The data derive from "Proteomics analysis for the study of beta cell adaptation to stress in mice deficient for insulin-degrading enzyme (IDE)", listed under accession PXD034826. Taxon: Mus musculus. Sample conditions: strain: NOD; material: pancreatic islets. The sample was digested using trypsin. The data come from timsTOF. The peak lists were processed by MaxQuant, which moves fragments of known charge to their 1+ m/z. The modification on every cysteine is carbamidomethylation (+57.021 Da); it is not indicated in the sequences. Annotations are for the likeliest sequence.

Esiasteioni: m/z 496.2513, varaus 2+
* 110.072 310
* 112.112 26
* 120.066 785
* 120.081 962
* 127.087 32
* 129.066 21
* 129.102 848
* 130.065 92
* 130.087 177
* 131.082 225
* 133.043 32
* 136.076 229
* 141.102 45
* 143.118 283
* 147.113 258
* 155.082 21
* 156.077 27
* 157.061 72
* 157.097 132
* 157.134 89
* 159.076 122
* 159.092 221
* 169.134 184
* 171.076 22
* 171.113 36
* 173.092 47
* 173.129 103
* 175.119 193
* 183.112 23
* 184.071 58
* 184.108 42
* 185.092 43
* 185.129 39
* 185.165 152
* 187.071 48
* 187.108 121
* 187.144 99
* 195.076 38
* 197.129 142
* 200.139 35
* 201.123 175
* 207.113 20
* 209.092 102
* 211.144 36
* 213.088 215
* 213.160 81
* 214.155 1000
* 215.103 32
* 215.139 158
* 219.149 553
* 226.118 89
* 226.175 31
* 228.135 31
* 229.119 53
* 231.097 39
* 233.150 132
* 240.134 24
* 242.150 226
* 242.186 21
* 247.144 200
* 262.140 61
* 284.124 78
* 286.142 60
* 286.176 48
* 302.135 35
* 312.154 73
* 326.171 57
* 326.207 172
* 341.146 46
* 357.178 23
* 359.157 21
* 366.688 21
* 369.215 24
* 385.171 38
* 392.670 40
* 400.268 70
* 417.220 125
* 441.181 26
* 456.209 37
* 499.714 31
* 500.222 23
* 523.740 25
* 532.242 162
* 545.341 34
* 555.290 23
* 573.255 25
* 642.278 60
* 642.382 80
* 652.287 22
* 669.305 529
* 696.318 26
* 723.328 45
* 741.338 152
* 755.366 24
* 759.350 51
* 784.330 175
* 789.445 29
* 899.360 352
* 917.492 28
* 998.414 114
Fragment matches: 120.066: y1; 129.102: a2; 157.097: b2; 215.139: y2-H2O; 233.150: y2; 286.142: b3; 286.176: y3-H2O; 357.178: b4; 741.338: b8-H2O; 759.350: b8
What it could be:
* VGEATETALT 0.98
PTMs: none | Chemical formula: C41H70N10O18 | Calculated monoisotopic mass: 990.4870 Da | Precursor error: +1.1 ppm | Cleavages seen: 5 of 9 | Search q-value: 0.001 | Termini: one end was not made by the enzyme | Stretches of unproven order: V1-G2, T5-A8